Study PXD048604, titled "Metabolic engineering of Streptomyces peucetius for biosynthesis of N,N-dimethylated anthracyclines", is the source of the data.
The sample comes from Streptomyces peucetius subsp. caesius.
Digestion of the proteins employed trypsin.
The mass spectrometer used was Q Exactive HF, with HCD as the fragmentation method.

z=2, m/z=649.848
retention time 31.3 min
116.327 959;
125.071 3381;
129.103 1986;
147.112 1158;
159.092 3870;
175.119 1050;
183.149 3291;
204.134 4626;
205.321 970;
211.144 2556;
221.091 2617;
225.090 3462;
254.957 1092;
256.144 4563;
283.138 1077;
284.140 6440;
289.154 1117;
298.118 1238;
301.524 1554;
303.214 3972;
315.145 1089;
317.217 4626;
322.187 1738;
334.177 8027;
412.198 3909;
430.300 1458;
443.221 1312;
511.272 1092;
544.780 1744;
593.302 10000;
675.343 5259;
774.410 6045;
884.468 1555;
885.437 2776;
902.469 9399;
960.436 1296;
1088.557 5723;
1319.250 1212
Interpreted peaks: 129.10 is y1-H2O, 147.11 is y1, 159.09 is imm(W), 183.15 is a2, 211.14 is b2, 256.14 is int(PW-CO), 284.14 is int(PW), 303.21 is y2, 315.15 is int(WQ), 412.20 is int(PWQ), 443.22 is y7-NH3²⁺, 544.78 is y8²⁺, 593.30 is y9²⁺, 675.34 is y5, 774.41 is y6, 885.44 is y7-NH3, 902.47 is y7, 1088.56 is y8
Call: IPWQVEQDRK (near certain)
Modified residues: none
Calculated mass: 1297.6779 Da
Bond coverage: 7 of 9
Observed mass: 1297.681 Da
Order not fixed by the main ion series: E6-D8